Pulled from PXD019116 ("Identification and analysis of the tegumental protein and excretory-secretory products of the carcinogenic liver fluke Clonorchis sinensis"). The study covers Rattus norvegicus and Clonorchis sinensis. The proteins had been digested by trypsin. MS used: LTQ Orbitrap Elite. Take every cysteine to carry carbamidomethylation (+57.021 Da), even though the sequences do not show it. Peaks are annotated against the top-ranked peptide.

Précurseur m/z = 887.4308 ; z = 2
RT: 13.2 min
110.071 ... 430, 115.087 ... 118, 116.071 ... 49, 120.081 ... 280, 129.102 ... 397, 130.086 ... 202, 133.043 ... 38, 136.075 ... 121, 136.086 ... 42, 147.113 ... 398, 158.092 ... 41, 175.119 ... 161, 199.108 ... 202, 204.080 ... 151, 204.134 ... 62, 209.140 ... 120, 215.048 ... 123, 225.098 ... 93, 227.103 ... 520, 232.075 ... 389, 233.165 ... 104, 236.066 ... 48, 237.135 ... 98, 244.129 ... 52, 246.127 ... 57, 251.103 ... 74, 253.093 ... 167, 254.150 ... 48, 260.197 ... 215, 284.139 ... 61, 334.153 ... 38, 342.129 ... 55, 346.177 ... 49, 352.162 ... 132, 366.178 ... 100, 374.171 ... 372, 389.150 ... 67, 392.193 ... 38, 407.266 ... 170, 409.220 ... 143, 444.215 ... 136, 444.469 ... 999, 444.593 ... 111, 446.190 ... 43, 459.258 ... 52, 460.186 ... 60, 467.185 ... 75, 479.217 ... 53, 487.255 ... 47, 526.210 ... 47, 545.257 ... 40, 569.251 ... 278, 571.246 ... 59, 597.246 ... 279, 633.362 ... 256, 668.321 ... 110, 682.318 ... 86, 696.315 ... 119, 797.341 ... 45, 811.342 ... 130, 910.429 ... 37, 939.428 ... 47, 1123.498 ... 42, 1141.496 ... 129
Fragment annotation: 147.113 y1; 260.197 y2; 407.266 y3; 633.362 y5; 232.075 b2; 460.186 b4; 597.246 b5; 696.315 b6; 811.342 b7; 939.428 b8; 1141.496 b10; 571.246 b10++; 129.102 y1-H2O; 130.086 y1-NH3; 204.080 a2; 569.251 a5; 668.321 a6; 342.129 internal DPE; 352.162 internal DHV; 366.178 internal LDH; 374.171 internal PEF; 389.150 internal CLD; 446.190 internal DKSD; 467.185 internal DHVD; 487.255 internal PEFL; 526.210 internal CLDH; 110.071 imm. H; 120.081 imm. F; 133.043 imm. C(cam)
Assignment: ACLDHVDKSDPEFLK
Certainty: 0.99
Mass error: +3.8 ppm
Matched intensity: 55%
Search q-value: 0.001
Neutral mass: 1772.847 Da
Peptide ends: one end was not made by the enzyme
Residues whose order the peaks leave open: A1-C2, L3-D4, S9-D10, P11-E12